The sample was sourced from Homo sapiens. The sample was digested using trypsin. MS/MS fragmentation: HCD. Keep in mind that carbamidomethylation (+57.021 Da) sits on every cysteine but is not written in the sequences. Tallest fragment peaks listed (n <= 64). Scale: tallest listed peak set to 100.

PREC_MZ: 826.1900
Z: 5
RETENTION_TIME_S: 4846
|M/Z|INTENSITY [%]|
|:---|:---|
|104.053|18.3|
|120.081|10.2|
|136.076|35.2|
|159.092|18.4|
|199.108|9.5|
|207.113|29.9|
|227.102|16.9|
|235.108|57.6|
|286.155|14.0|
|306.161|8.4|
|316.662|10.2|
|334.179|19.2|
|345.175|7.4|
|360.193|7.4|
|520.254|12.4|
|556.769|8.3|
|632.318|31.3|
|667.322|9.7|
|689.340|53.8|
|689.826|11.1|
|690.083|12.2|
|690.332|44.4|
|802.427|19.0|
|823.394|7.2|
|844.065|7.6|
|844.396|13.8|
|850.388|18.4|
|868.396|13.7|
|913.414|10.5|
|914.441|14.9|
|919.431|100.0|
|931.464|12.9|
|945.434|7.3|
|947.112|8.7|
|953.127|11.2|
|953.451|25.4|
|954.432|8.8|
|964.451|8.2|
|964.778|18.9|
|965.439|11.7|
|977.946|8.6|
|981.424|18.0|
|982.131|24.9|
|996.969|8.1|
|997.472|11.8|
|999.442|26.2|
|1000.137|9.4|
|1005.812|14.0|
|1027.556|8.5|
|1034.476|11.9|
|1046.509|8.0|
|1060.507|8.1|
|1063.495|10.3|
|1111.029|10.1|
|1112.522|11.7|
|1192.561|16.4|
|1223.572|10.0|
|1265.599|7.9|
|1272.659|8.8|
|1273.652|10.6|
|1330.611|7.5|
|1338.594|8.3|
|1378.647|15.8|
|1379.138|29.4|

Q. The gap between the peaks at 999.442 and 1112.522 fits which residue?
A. A difference of 113.080 is observed; it matches leucine or isoleucine (L/I), residue mass 113.084.

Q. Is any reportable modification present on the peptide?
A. No.

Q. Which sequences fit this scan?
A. YAVWFGGSMLASTPEFYQVCHTKKDYEEIGPSICR (0.99)

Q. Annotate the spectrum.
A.
919.431	y22^3+
235.108	b2
689.340	y6
136.076	imm. Y
632.318	y5
207.113	a2
1379.138	y22^2+ isotope
999.442	b9
982.131	y24^3+
334.179	b3
802.427	y7
159.092	imm. W
850.388	b8-18
104.053	imm. M
981.424	b9-18
227.102	int PE
1378.647	y22^2+
914.441	y8-17
286.155	int VW
1005.812	y25^3+
844.396	y20^3+ isotope
868.396	b8
931.464	y8
520.254	b4
997.472	y16^2+ isotope
1112.522	b10
953.127	y23^3+
120.081	imm. F
316.662	y5^2+
1223.572	y10
667.322	b5
199.108	int TP
1338.594	y11
996.969	y16^2+
1060.507	y9
1046.509	y17^2+
1265.599	y20^2+
844.065	y20^3+
345.175	y6^2+